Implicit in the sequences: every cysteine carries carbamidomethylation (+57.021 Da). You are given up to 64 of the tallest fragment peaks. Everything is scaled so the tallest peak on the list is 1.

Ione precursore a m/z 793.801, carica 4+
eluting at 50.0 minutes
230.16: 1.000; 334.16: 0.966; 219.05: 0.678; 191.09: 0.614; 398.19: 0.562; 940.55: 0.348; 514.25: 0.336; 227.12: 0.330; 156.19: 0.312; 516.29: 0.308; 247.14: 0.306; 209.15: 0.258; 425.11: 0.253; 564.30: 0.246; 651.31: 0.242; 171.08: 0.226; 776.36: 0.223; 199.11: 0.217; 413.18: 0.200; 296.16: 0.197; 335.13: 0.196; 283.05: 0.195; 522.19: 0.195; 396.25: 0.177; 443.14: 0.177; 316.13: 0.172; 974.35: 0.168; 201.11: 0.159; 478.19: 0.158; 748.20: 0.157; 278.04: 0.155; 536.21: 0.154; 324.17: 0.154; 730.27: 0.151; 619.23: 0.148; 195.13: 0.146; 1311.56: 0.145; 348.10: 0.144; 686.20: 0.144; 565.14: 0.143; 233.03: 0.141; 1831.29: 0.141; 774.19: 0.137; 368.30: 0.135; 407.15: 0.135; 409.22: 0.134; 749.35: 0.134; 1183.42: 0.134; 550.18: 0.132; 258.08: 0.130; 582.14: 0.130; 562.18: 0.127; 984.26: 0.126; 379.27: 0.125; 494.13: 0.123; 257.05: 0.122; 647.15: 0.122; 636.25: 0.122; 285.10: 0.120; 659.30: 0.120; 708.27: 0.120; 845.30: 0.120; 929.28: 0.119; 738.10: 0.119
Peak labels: 156.19: y(1)+; 227.12: y(2)+; 443.14: y(4)+; 514.25: y(5)+; 651.31: y(6)+; 984.26: y(9)+; 1183.42: y(22)++; 219.05: b(2)+; 334.16: b(3)+; 582.14: b(5)+; 209.15: y(2)-H2O+; 296.16: y(3)-H2O+; 425.11: y(4)-H2O+; 201.11: b(2)-H2O+; 316.13: b(3)-H2O+; 191.09: a(2)+; 562.18: b(15)+++ or b(10)++
Best candidate: SMDM(+15.99)TQPEGEHSAHEGMEGMDMSHAESAH
Reliability: 60%
Other candidates: SMDMTQPEGEHSAHEGMEGM(+15.99)DMSHAESAH 25%; SMDMTQPEGEHSAHEGMEGMDM(+15.99)SHAESAH 5%; SMDMTQPEGEHSAHEGM(+15.99)EGMDMSHAESAH 5%
These differ only in where the modification sits.
Source protein: Cytochrome bo(3) ubiquinol oxidase subunit 2 (cyoA, P0ABJ1) | Species: Escherichia coli

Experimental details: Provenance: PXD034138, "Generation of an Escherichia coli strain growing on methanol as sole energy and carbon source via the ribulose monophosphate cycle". The sample material stems from Escherichia coli. Sample conditions: material: cells. Proteins were digested with trypsin. Data were collected on Orbitrap Fusion Lumos. Fragment tolerance: 0.5 m/z.